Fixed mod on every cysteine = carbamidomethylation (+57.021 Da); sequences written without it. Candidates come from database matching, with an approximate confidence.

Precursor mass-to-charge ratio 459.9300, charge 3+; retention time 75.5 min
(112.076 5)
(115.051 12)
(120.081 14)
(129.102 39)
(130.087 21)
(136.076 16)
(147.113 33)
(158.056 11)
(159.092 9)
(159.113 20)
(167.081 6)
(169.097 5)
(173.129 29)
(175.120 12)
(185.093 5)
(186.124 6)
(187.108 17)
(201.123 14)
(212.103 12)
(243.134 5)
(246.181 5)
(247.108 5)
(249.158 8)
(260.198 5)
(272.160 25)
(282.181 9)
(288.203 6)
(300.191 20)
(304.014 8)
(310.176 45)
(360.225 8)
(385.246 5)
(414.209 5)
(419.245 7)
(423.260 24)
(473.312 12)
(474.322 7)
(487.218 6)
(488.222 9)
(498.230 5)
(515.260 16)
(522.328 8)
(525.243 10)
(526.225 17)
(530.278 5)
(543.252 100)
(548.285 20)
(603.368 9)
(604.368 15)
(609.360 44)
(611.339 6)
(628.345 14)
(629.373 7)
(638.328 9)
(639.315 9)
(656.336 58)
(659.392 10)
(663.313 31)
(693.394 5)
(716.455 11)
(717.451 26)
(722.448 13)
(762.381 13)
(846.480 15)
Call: QREEIISVLYK (confident)
Molecular formula: C62H104N16O19
Mass error: +1.3 ppm
Intensity explained: 61%
Bond coverage: 8 of 10
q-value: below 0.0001
Taxon: Helicobacter cinaedi
Neutral mass: 1376.768 Da
Ion assignments:
y1-H2O	129.102
y1-NH3	130.087
Imm-Y	136.076
y1	147.113
int(SV-CO)	159.113
int(SV-H2O)	169.097
int(IS-CO)	173.129
int(SV)	187.108
int(IS)	201.123
int(EI)	243.134
int(ISV-H2O)	282.181
int(ISV)	300.191
y2	310.176
b3	414.209
y3	423.260
a4	515.260
y4	522.328
b4-H2O	525.243
b4-NH3	526.225
b4	543.252
y5	609.360
a5	628.345
b5-H2O	638.328
b5-NH3	639.315
b5	656.336
y6	722.448

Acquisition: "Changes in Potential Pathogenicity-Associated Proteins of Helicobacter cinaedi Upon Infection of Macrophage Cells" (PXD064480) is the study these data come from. Taxonomy: Helicobacter cinaedi CCUG 18818 = ATCC BAA-847. The sample: strain: ATCC BAA-847. Proteins were digested with trypsin. The instrument used was Q Exactive HF.